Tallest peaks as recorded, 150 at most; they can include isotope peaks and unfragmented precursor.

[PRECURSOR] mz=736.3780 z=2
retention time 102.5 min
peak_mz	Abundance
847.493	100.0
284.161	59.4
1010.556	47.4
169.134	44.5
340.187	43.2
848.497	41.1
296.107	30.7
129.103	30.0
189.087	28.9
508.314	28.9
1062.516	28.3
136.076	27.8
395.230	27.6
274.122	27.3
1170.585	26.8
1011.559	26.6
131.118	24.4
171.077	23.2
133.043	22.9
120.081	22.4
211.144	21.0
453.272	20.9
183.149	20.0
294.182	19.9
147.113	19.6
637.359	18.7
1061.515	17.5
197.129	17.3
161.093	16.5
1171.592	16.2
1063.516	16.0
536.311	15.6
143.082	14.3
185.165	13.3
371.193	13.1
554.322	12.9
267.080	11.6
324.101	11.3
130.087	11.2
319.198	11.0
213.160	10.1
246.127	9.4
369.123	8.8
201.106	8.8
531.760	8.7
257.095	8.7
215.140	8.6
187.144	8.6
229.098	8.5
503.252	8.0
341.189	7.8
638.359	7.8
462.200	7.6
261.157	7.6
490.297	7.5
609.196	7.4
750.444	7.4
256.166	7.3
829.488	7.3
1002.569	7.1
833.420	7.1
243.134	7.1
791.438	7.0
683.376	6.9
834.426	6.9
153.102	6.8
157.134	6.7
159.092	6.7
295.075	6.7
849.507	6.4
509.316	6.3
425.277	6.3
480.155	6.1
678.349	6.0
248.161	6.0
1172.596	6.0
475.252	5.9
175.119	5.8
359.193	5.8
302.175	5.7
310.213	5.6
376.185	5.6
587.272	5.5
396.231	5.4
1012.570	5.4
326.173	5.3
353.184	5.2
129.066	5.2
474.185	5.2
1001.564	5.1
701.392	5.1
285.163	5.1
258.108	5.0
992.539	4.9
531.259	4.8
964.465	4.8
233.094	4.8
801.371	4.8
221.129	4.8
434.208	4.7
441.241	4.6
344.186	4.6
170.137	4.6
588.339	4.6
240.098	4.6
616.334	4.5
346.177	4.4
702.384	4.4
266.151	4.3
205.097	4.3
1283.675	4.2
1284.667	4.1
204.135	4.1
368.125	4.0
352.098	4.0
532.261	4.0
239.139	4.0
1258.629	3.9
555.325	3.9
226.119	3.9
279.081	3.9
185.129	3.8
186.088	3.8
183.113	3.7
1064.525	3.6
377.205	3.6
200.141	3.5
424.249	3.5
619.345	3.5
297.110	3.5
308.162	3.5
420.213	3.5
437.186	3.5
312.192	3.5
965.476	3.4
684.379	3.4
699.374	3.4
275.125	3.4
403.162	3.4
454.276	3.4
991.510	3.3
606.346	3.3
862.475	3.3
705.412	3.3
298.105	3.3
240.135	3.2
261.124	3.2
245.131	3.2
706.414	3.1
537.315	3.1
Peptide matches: {"STLC[Carbamidomethyl]YPLELTFK": "99%"}
Modified residues: carbamidomethylation on C4
Chemical formula: C68H106N14O20S
Monoisotopic mass: 1470.7429 Da
Precursor error: -1.0 ppm
Intensity explained: 51%
Backbone bonds with an ion: 10 of 11
Measured neutral mass: 1470.741 Da
Residues the ladder does not order: S1-T2
Ions assigned:
immonium F	120.081
y1-H2O	129.103
y1-NH3	130.087
immonium C(cam)	133.043
immonium Y	136.076
y1	147.113
a2	161.093
b2-H2O	171.077
b2	189.087
b3-H2O	284.161
b3-H2O iso1	285.163
y2	294.182
b3	302.175
internal PLE	340.187
internal PLE iso1	341.189
y3	395.230
y3 iso1	396.231
y7^2	424.249
a4	434.208
internal LC[Carbamidomethyl]Y	437.186
internal PLEL	453.272
internal PLEL iso1	454.276
b4	462.200
y4-H2O	490.297
internal YPLE	503.252
y4	508.314
y4 iso1	509.316
internal PLELT	554.322
internal PLELT iso1	555.325
y5-H2O	619.345
y5	637.359
y5 iso1	638.359
internal PLELTF	701.392
y6	750.444
y7-H2O	829.488
y7	847.493
y7 iso1	848.497
y7 iso2	849.507
y8-H2O	992.539
y8	1010.556
y8 iso1	1011.559
y8 iso2	1012.570
y9	1170.585
y9 iso1	1171.592
y9 iso2	1172.596
y10	1283.675

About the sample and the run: Sample conditions: organism: Clostridium kluyveri-dominated enrichment culture; material: cell pellet; medium: mineral medium. Enzymatic digestion was performed using trypsin. Fragmentation by HCD; spectra measured on Q Exactive.